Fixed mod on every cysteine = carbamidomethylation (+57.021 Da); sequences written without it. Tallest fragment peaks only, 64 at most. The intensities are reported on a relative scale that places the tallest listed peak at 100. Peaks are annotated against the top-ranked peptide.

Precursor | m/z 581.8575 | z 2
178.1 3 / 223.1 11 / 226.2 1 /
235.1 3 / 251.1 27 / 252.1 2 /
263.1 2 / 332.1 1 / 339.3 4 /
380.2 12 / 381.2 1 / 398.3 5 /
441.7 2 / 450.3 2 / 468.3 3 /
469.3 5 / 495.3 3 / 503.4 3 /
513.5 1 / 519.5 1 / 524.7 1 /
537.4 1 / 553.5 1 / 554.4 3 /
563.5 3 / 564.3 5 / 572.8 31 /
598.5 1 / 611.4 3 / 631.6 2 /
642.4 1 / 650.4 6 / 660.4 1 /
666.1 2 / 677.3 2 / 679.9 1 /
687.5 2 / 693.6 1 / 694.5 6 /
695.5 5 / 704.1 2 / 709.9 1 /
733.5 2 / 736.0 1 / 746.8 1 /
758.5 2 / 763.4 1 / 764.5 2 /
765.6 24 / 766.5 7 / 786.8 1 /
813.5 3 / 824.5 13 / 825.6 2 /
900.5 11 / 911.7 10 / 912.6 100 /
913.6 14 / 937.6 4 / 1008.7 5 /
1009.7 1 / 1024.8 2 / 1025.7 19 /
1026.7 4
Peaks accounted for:
- a2, 223.1
- b2, 251.1
- y3, 339.3
- b3-18, 380.2
- b3-18 M+1, 381.2
- b3, 398.3
- y4, 468.3
- b4, 469.3
- a5, 554.4
- y5-18, 563.5
- p-18^2, 572.8
- y6, 694.5
- b6, 695.5
- y7, 765.6
- y7 M+1, 766.5
- b7, 824.5
- b7 M+1, 825.6
- y8, 912.6
- y8 M+1, 913.6
- b8, 937.6
- y9, 1025.7
- y9 M+1, 1026.7
Assignment: HLFALLELAK[+8.0142]
Reliability: secure
Runners-up: none found
Elemental formula: C50[13C]6H91N11[15N]2O13
Precursor error: +0.3 ppm
Intensity explained: 75%
Backbone bonds with an ion: 7 of 9
Residues the ladder does not order: A9-K10

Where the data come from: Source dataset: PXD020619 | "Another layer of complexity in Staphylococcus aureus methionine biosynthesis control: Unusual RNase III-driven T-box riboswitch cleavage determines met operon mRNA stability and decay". The sample under study is from Staphylococcus aureus subsp. aureus str. Newman. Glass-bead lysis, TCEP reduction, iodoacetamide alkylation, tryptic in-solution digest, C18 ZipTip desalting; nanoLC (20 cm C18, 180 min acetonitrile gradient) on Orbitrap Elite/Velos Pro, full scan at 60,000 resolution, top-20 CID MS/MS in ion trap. Proteins were cut into peptides with trypsin. Fragmented using CID. Fragment masses are of low resolution, good to about 0.5 m/z.